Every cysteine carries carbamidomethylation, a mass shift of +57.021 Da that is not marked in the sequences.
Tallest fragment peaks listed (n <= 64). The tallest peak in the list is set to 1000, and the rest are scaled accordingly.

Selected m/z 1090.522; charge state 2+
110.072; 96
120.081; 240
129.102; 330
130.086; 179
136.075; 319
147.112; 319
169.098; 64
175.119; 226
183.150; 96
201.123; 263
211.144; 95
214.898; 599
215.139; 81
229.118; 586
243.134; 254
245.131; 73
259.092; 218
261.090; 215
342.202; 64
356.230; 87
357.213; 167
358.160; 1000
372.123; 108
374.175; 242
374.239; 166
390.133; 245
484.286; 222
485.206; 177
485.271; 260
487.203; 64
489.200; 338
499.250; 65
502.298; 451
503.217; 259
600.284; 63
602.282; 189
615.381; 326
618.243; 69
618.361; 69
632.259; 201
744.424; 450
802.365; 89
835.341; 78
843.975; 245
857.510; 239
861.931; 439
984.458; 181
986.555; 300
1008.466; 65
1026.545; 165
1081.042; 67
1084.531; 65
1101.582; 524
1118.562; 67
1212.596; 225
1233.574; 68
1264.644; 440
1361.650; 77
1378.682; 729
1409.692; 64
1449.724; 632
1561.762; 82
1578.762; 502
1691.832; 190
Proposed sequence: unidentified
Precursor neutral mass: 2179.029 Da

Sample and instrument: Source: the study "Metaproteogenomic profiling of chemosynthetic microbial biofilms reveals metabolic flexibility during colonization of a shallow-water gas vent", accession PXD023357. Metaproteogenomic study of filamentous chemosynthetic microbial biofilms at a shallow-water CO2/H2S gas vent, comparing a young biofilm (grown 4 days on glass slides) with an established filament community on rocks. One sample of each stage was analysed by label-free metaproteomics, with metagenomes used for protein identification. Recorded for this sample: organism: microbial mat metagenome (Epsilon- and Gammaproteobacteria); material: filamentous microbial biofilm; setting: shallow-water marine gas vent, about 3 m depth; extract: total protein, Laemmli buffer and urea, in-gel trypsin digest; method: label-free nanoLC-MS/MS, C18, Q Exactive HF, data-dependent acquisition. The digest was prepared with trypsin.